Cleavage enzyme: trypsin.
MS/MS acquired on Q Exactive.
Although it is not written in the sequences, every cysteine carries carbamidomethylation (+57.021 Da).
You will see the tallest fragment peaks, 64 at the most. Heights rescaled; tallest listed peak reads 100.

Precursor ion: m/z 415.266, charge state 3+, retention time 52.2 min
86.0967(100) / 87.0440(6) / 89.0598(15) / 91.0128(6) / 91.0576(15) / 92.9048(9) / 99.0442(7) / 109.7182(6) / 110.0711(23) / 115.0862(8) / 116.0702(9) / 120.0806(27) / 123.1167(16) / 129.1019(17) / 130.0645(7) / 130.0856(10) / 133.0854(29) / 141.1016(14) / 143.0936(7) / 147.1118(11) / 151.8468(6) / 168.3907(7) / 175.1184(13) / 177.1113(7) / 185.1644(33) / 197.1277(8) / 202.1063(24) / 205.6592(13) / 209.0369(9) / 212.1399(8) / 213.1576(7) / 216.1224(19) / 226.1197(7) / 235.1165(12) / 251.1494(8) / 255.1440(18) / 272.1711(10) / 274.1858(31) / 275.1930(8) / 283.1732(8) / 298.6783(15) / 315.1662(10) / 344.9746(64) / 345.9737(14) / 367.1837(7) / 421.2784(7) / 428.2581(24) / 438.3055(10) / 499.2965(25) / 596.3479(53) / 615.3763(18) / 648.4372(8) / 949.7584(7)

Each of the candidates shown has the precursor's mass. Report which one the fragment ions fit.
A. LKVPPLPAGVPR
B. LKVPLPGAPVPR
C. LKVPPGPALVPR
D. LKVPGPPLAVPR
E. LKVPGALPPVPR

Option A, LKVPPLPAGVPR. Matched b and y ion counts: 8 for A, 6 for B, 3 for C, 3 for D and 4 for E.

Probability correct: 99%
Fragment ions: 86.10 [immonium L/I], 175.12 [y1], 226.12 [int. PAG], 255.14 [y2-NH3], 272.17 [y2], 298.68 [y6^2+], 421.28 [b4-NH3], 428.26 [y4], 438.31 [b4], 499.30 [y5], 596.35 [y6], 648.44 [b6]